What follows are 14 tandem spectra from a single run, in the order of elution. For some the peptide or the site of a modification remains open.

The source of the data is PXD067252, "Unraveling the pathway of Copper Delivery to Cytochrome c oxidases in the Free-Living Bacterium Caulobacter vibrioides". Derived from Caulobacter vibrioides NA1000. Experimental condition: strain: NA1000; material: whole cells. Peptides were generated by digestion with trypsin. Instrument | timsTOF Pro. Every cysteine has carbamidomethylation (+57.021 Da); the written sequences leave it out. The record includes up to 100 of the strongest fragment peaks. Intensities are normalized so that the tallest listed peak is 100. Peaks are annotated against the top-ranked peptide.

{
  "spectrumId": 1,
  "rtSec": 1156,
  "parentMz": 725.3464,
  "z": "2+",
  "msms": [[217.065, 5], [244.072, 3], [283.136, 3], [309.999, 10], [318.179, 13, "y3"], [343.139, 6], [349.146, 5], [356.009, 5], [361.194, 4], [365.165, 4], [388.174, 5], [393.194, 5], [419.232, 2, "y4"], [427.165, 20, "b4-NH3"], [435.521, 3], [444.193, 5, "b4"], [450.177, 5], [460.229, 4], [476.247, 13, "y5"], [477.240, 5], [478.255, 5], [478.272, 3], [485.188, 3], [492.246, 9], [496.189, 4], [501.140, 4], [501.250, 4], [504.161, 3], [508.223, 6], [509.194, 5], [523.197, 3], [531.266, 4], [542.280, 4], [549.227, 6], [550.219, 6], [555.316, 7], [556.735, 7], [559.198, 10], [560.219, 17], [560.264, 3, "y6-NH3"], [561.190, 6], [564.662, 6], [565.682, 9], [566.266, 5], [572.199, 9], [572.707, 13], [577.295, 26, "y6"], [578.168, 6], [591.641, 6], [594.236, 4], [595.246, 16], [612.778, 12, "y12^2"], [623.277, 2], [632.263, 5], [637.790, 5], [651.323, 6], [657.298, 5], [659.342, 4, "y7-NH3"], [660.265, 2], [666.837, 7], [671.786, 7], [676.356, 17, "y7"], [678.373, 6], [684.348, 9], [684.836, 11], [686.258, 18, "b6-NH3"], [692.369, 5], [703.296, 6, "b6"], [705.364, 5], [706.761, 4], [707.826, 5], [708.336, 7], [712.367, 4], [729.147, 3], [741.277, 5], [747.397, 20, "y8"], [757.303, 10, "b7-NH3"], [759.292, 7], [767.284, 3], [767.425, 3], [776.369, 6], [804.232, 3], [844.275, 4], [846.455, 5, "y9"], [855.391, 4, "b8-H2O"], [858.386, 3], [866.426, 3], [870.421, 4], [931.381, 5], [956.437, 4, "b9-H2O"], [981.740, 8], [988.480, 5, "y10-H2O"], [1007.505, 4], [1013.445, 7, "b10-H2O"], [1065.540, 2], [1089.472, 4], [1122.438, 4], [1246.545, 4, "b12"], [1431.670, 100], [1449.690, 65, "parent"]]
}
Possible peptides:
1) QPAM(+15.99)CVAVTGTNGK: 0.99
Formula: C58H100N18O21S2
Theoretical neutral mass: 1448.6752 Da
Source protein: UDP-N-acetylmuramoyl-L-alanyl-D-glutamate--2,6-diaminopimelate ligase (murE, Q9A595)
Species: Caulobacter vibrioides

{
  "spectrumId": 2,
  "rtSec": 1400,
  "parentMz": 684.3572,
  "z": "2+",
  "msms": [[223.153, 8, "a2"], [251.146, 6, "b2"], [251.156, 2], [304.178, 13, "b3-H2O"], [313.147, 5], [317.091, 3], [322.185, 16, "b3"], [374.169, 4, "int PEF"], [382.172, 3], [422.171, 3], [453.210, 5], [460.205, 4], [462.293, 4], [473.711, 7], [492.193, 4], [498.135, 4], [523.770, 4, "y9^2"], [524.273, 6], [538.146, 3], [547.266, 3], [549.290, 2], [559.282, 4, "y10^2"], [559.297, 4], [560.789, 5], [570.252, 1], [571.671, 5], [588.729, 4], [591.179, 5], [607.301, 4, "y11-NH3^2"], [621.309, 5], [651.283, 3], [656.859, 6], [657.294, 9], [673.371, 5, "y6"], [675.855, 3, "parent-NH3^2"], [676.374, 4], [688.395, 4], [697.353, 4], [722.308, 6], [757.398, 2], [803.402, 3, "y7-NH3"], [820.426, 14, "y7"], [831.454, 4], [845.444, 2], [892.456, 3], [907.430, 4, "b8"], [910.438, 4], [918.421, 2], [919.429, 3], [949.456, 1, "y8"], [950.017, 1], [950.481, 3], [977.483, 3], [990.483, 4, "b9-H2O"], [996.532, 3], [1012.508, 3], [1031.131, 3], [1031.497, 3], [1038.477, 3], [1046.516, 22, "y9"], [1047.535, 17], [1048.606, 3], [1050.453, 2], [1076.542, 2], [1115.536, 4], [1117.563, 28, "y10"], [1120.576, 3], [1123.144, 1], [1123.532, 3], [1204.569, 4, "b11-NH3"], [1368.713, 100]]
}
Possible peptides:
1) HLAPEFPDTGRK: 0.99
Formula: C61H94N18O18
Theoretical neutral mass: 1366.6993 Da
Source protein: Phosphomethylpyrimidine synthase (thiC, B8GX84)
Species: Caulobacter vibrioides

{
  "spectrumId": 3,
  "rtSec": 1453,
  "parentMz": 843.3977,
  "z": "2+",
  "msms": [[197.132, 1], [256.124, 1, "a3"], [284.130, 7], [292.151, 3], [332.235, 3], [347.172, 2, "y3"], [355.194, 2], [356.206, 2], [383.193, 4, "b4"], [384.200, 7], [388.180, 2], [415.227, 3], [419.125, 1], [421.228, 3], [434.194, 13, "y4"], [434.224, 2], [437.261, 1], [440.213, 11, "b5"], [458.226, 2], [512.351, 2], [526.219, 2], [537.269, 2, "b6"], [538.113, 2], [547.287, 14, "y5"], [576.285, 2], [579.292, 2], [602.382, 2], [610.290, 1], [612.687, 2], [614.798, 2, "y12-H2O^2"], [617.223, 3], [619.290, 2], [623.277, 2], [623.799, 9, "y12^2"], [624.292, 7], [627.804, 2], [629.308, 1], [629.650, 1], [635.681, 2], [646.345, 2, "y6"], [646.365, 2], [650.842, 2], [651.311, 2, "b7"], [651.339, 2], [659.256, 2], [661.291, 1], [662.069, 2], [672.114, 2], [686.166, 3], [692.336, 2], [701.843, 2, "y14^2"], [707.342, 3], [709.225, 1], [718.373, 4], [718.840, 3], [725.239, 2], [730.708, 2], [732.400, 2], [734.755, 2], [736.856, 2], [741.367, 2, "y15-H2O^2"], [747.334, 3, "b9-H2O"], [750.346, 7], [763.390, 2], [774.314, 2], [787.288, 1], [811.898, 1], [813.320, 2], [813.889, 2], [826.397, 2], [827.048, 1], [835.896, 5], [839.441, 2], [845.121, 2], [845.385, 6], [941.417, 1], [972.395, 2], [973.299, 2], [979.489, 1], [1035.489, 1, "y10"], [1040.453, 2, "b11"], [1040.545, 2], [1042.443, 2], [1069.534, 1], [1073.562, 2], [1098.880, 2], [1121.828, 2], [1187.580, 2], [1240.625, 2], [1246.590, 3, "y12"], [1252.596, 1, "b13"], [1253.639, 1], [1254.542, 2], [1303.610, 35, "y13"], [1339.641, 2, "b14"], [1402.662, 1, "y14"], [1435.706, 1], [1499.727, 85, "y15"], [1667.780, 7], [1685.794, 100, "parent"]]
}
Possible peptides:
1) GEPVGPNGGQM(+15.99)VISGDR: 0.99
Formula: C68H112N22O26S
Theoretical neutral mass: 1684.7839 Da
Source protein: Histidinol-phosphatase (CCNA_02335, A0A0H3CA67)
Species: Caulobacter vibrioides

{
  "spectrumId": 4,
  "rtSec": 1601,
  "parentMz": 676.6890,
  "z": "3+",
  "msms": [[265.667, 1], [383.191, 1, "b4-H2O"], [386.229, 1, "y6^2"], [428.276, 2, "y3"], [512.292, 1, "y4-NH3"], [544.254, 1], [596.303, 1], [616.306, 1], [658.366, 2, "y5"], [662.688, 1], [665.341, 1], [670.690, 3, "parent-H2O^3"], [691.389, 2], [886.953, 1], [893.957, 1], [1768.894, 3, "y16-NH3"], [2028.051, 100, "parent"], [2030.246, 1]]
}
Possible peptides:
1) EIASDDRTGAQLLETPRR: 0.60

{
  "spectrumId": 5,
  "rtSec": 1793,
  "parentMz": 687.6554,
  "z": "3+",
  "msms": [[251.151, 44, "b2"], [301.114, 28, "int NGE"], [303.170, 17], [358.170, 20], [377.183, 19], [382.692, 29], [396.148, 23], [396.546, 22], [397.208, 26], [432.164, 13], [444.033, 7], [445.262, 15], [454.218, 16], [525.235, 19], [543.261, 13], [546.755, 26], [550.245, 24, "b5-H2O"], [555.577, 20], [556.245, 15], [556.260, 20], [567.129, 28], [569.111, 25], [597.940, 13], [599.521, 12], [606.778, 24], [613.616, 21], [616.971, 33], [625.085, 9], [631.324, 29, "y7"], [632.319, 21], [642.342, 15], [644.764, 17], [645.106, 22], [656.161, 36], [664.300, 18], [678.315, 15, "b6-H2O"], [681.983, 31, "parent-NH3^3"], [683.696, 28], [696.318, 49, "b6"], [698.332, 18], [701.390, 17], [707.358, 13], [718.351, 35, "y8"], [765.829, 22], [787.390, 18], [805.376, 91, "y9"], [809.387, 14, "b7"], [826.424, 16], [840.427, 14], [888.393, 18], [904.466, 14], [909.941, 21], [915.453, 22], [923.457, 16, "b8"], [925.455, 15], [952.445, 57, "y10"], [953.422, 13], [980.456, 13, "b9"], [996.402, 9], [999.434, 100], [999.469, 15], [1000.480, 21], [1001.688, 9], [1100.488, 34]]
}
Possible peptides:
1) LHGEMQINGEFSSDAAAAGR: 0.90
Formula: C85H133N27O31S
Theoretical neutral mass: 2059.9382 Da
Source protein: Aminopeptidase N (pepN, P37893)
Species: Caulobacter vibrioides

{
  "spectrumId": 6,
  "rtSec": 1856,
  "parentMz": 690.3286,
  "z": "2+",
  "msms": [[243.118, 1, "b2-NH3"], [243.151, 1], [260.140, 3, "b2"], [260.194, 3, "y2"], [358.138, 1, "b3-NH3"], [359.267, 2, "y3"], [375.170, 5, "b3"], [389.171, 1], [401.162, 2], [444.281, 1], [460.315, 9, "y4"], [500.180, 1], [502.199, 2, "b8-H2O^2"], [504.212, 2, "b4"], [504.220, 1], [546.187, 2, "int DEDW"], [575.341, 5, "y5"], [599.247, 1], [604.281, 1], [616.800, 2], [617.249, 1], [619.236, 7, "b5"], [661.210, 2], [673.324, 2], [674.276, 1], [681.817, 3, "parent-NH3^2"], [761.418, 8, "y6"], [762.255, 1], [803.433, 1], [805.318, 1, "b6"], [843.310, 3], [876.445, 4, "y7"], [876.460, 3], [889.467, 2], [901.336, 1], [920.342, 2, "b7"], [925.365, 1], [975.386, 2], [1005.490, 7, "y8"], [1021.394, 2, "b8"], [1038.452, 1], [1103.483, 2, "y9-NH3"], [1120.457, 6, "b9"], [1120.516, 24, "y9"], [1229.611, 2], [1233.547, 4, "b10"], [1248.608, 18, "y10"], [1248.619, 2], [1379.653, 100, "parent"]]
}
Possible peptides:
1) MKDEDWDTVIK: 0.99
Formula: C60H94N14O21S
Theoretical neutral mass: 1378.6439 Da
Source protein: 3-oxoacyl-[acyl-carrier-protein] reductase (CCNA_01747, A0A0H3C8Q3)
Species: Caulobacter vibrioides

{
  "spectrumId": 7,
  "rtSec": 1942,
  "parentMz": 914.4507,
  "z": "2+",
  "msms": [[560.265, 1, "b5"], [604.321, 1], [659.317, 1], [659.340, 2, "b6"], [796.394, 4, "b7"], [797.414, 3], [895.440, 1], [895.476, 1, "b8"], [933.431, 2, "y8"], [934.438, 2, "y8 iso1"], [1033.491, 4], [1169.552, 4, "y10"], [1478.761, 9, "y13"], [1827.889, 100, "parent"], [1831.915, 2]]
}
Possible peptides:
1) AYDPLVHVQSDDEIAR: 0.90
Formula: C79H122N22O28
Theoretical neutral mass: 1826.8799 Da
Source protein: Tryptophan halogenase superfamily protein (CCNA_01831, A0A0H3C7I5)
Species: Caulobacter vibrioides

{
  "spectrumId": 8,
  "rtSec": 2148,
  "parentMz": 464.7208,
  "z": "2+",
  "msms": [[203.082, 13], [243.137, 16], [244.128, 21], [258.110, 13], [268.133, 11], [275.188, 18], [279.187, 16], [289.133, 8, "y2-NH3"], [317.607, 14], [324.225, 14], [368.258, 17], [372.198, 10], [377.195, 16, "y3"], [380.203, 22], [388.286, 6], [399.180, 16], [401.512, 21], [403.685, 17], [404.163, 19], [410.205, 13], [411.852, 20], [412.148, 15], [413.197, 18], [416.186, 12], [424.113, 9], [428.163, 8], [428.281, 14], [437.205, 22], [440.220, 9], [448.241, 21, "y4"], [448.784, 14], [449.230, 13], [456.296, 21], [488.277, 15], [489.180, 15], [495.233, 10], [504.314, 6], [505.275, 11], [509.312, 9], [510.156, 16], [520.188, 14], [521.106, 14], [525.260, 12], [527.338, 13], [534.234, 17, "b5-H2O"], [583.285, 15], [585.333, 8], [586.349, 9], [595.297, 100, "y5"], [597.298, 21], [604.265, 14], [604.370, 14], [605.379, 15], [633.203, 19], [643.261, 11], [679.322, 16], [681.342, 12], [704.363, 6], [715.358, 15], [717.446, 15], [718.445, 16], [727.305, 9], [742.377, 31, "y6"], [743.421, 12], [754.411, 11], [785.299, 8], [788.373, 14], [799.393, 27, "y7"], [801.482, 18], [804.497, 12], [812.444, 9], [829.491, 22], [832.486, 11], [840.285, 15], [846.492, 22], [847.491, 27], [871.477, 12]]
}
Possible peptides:
1) EGFFAAMR: 0.99
Formula: C42H61N11O11S
Theoretical neutral mass: 927.4273 Da
Source protein: Inosine-uridine nucleoside N-ribohydrolase (CCNA_02005, A0A0H3C7Y5)
Species: Caulobacter vibrioides

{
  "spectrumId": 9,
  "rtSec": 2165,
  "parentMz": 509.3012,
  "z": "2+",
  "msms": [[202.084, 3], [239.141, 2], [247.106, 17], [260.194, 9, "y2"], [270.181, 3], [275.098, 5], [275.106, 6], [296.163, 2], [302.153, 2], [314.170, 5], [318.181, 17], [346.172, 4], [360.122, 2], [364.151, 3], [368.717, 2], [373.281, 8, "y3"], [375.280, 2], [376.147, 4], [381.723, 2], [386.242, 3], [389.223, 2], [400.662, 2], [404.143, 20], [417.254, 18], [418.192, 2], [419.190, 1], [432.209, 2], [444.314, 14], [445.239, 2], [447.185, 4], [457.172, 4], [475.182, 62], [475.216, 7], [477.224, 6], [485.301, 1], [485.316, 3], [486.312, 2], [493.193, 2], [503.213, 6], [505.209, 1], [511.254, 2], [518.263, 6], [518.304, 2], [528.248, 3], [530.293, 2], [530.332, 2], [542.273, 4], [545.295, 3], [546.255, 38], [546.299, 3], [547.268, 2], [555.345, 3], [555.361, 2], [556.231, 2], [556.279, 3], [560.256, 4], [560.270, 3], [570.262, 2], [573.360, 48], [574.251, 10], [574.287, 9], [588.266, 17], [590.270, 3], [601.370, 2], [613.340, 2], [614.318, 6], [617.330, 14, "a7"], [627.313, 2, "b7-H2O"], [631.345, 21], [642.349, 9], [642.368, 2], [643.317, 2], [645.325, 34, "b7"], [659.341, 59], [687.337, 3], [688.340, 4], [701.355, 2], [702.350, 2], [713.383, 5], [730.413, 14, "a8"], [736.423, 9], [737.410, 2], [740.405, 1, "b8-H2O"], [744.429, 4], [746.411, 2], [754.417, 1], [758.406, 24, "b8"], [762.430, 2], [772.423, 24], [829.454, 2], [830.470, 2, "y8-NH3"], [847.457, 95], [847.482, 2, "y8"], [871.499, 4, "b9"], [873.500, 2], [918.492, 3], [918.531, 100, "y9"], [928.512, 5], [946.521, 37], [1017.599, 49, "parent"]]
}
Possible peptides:
1) VATSTQGLIK: 0.85
Formula: C44H80N12O15
Theoretical neutral mass: 1016.5866 Da
Source protein: Iron transporter (B7Z12_21795, A0A258CP80)
Species: Caulobacter vibrioides

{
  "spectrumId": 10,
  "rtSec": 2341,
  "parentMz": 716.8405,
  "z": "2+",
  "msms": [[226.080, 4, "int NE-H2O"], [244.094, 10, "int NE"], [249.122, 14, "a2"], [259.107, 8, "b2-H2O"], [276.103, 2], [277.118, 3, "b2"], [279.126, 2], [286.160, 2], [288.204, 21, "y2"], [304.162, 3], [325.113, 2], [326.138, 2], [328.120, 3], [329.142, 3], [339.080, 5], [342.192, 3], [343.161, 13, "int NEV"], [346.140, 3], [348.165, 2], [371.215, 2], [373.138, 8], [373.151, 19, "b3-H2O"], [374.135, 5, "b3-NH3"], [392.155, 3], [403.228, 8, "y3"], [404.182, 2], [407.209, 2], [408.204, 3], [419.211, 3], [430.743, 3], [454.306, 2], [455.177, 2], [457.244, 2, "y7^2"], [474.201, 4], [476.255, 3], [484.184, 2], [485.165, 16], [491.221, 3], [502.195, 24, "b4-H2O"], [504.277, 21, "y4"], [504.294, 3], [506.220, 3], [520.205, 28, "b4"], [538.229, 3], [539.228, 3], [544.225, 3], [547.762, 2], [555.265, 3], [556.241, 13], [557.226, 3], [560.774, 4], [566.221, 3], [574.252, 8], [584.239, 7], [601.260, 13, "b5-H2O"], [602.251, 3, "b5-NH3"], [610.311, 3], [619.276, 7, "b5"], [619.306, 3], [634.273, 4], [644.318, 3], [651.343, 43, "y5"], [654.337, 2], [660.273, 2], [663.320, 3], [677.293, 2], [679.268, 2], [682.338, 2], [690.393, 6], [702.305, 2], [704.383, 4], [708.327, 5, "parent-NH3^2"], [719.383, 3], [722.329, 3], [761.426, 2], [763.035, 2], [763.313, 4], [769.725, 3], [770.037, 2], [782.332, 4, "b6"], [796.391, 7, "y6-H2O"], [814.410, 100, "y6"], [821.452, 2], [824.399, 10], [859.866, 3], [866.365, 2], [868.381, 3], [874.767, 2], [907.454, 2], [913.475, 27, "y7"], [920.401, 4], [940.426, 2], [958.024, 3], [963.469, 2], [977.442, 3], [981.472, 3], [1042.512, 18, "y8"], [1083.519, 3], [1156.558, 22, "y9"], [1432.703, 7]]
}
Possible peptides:
1) EFNEVYFTDLR: 0.99
Formula: C66H93N15O21
Theoretical neutral mass: 1431.6670 Da
Source protein: Acyl-CoA dehydrogenase (CCNA_02563, A0A0H3C9E8)
Species: Caulobacter vibrioides

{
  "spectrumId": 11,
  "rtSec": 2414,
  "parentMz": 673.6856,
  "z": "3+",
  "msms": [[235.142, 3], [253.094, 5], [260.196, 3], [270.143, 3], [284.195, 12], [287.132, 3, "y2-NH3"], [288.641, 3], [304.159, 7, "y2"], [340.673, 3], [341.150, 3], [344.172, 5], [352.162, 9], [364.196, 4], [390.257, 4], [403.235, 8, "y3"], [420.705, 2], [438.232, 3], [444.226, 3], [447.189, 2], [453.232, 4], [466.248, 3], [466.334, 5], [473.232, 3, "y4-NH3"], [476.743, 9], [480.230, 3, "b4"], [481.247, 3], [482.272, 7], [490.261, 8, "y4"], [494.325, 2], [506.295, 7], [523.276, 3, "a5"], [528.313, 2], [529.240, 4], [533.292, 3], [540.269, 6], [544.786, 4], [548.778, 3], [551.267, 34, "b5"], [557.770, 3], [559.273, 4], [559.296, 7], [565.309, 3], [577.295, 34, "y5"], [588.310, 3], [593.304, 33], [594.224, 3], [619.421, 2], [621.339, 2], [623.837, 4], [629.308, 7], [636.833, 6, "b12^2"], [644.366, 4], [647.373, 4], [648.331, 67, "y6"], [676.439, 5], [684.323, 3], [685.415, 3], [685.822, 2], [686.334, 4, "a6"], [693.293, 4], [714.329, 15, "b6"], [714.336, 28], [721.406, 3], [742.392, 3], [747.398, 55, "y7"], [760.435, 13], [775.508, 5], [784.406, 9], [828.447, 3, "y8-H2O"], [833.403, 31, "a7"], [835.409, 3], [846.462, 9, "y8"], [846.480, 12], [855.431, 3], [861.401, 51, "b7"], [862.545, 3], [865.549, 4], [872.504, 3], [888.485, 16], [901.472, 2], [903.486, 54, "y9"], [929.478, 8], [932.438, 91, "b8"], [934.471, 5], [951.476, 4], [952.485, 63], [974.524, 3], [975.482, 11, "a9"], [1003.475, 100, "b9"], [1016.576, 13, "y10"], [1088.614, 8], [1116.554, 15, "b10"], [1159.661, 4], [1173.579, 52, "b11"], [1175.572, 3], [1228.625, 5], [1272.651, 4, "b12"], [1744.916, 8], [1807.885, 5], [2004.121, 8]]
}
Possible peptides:
1) DRHAAYFAALGVVASSVER: 0.99
Formula: C89H139N27O27
Theoretical neutral mass: 2018.0334 Da
Source protein: Adenylosuccinate lyase (CCNA_02572, A0A0H3CCG5)
Species: Caulobacter vibrioides
Apparently also in the isolation window: DHVLQPPYVVKPNAEGSSVGVFIIK [z=4] - 253.09 [b2]; 260.20 [y2]; 352.16 [b3]; 593.30 [b5]; 619.42 [y5]; 676.44 [y6]; 775.51 [y7]; 2004.12 [y19]

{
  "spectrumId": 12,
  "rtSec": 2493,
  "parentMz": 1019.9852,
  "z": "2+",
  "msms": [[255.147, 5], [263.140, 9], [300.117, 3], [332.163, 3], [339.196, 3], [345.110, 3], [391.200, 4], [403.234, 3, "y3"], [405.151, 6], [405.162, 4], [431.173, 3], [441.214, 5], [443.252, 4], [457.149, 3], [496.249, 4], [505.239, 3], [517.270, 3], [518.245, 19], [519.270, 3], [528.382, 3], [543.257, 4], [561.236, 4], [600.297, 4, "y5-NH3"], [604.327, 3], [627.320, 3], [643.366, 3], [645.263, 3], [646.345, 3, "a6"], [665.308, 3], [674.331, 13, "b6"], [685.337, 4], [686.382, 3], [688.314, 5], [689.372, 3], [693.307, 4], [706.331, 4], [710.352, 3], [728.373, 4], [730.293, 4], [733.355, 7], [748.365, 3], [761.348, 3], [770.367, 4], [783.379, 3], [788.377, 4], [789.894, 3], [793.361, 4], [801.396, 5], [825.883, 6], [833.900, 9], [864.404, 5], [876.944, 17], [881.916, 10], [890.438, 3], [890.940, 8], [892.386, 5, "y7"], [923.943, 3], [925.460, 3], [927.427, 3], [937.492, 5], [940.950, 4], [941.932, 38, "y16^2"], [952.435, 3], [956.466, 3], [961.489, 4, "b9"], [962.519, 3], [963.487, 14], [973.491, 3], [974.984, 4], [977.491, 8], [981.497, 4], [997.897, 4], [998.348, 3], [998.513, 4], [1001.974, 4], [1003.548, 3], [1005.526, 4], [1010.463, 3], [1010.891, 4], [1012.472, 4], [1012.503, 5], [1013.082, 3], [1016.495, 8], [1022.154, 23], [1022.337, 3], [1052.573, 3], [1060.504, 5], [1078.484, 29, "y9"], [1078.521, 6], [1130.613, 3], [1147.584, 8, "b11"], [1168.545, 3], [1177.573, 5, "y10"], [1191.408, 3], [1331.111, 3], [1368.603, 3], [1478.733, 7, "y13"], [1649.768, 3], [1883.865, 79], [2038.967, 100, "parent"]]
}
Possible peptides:
1) GVPFCLSTVSVCDVDEVR: 0.90
Formula: C86H139N23O30S2
Theoretical neutral mass: 2037.9500 Da
Source protein: L-lactate dehydrogenase (lldD, B8H3Q5)
Species: Caulobacter vibrioides

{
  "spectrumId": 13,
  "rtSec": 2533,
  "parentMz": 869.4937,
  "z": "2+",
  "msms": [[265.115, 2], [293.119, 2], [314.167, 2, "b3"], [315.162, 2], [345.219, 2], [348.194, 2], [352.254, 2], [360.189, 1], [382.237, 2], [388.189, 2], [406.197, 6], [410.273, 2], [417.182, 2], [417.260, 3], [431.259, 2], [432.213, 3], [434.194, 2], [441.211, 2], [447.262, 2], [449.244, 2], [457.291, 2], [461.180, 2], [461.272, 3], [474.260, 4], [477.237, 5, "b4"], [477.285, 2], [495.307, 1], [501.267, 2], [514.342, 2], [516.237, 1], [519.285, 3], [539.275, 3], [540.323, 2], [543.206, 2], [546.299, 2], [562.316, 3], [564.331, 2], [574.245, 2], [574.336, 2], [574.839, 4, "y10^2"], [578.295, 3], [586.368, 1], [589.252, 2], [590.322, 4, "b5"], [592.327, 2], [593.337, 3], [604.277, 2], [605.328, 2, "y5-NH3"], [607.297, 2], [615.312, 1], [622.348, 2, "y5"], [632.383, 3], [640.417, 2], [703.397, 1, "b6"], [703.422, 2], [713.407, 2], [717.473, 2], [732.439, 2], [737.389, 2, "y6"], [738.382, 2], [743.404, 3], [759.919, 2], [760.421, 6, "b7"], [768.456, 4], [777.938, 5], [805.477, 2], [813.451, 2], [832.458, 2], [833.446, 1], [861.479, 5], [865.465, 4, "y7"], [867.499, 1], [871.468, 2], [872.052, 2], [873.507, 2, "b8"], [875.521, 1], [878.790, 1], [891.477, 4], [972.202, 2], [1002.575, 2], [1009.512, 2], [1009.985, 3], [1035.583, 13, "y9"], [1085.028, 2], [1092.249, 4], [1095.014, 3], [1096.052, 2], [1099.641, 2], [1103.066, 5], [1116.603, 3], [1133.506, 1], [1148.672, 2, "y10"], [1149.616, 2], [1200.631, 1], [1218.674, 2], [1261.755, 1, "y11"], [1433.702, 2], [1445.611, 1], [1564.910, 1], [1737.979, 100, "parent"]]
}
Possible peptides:
1) ALEYLLGLKDQSFLK: 0.90
Formula: C82H132N18O23
Theoretical neutral mass: 1736.9713 Da
Source protein: Tryptophan 2,3-dioxygenase (kynA, Q9A4E8)
Species: Caulobacter vibrioides

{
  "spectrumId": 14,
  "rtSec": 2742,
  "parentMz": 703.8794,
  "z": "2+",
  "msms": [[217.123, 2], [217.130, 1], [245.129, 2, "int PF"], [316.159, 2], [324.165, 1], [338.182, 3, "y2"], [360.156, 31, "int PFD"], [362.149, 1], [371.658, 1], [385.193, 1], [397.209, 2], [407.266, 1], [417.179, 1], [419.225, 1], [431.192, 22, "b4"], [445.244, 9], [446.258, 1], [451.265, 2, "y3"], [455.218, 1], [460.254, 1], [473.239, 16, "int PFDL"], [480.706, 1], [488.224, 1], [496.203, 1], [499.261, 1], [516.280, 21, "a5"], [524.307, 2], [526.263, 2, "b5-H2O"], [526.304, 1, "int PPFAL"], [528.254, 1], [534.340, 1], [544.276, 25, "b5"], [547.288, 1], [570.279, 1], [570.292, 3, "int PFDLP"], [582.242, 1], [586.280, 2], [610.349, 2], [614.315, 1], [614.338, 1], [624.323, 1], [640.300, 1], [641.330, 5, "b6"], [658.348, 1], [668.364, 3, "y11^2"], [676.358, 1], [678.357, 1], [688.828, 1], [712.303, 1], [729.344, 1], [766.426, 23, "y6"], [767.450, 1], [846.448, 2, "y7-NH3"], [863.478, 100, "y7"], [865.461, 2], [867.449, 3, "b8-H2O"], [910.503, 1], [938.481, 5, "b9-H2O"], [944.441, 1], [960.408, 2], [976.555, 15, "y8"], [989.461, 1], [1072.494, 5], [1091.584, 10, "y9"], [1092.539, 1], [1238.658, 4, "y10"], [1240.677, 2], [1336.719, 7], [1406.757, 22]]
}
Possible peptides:
1) APFDLPPFALYR: 0.99
Formula: C70H99N15O16
Theoretical neutral mass: 1405.7394 Da
Source protein: Anthranilate synthase component 1 (trpE, A0A0H3C9J6)
Species: Caulobacter vibrioides